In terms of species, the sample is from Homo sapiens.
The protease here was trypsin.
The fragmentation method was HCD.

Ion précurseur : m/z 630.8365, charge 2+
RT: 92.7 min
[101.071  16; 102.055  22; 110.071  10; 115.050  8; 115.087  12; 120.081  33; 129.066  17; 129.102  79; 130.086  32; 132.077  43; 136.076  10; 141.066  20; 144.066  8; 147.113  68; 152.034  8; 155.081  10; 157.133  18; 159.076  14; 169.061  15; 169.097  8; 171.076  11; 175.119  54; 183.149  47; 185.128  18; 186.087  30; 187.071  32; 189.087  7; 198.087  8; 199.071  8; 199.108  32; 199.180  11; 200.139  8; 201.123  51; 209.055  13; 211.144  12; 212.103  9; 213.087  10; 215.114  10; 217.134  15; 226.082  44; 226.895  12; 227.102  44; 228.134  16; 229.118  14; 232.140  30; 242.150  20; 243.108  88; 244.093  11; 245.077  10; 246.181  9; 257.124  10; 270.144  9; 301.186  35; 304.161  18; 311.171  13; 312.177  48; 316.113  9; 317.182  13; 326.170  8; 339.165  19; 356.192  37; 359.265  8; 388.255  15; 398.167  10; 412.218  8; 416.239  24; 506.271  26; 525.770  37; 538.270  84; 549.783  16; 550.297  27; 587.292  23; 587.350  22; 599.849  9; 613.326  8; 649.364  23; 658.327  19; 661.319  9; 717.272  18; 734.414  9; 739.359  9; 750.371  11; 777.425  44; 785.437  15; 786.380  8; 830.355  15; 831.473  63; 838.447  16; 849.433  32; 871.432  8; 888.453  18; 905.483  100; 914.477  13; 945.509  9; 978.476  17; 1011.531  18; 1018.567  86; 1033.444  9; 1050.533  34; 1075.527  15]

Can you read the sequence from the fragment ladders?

Precursor m/z 630.8365, charge 2+, neutral mass 1259.658 Da.

The y series goes from the C-terminus, and its starting value is water plus a proton (19.018):
y1 175.119: +156.101 = R
y2 304.161: +129.042 = E
y4 550.297: +246.136 = a gap (could be F + V, in either order)
y5 649.364: +99.067 = V
y6 777.425: +128.061 = Q
y7 905.483: +128.058 = Q
y8 1018.567: +113.084 = L/I
How far from the last y ion to MH+? 242.10 = a gap (could be N + Q, in either order)

b ions in order from the N-terminus, measured from a proton (1.007):
b2 243.108: +242.101 = a gap (could be N + Q, in either order)
b3 356.192: +113.084 = L/I

Partial sequence: [242.101 Da]LQQV[246.136 Da]ER. Leu and Ile weigh the same, so both are written L.

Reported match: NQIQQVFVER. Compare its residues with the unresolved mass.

- NQ: calculated 242.102, observed 242.101
- FV: calculated 246.137, observed 246.136
Its calculated mass is 1259.662 Da, and the precursor gives 1259.658.

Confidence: very high, 99%
Ions assigned: y1 175.119 | y2 304.161 | y4 550.297 | y5 649.364 | y6 777.425 | y7 905.483 | y8 1018.567 | b2 243.108 | b3 356.192 | y7-17 888.453 | b2-17 226.082 | b3-17 339.165 | a2 215.114 | imm(Q) 101.071 | imm(E) 102.055 | imm(F) 120.081